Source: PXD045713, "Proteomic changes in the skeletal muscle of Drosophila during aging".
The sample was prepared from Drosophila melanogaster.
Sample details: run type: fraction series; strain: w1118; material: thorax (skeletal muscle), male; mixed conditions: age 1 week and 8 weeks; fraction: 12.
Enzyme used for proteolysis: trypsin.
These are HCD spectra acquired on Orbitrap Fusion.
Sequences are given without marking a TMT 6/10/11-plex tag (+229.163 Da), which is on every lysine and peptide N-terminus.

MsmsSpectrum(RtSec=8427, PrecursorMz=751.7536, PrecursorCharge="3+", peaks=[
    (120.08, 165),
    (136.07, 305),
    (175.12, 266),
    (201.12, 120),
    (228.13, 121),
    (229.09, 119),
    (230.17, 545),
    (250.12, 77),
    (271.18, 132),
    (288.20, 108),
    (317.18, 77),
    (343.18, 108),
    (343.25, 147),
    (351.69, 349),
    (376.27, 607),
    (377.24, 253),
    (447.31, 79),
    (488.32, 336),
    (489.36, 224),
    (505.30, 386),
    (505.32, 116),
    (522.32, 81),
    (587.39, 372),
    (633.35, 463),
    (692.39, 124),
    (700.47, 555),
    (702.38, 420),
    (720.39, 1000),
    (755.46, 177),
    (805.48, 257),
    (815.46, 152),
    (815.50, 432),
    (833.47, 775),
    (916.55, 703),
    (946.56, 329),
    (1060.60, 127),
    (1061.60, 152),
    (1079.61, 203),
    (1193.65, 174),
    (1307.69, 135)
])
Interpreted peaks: 175.12 is y1+ +R, 288.20 is y2+ +L, 488.32 is y4+ +SI, 587.39 is y5+ +V, 700.47 is y6+ +I, 815.50 is y7+ +D, 916.55 is y8+ +T, 1079.61 is y9+ +Y, 1193.65 is y10+ +N, 1307.69 is y11+ +N, 377.24 is b1+ +F, 505.30 is b2+ +Q, 633.35 is b3+ +Q, 720.39 is b4+ +S, 833.47 is b5+ +L, 946.56 is b6+ +L, 1060.60 is b7+ +N, 271.18 is y2-NH3+, 1061.60 is y9-H2O+, 702.38 is b4-H2O+, 815.46 is b5-H2O+, 692.39 is a4+, 805.48 is a5+, 201.12 is internal SL, 228.13 is internal LN, 229.09 is internal NN, 120.08 is imm. F, 136.07 is imm. Y, 230.17 is whole tag
Proposed sequence: FQQSLLNNYTDIVSILR
Certainty: almost certain
Also possible: none
Chemical formula: C99[13C]4H166N25[15N]O30 | Matched intensity: 82% | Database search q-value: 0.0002 | Protein match: Integrator complex subunit 8 (IntS8, A1ZAK1) | Precursor neutral mass: 2252.239 Da | Stretches of unproven order: S14-I15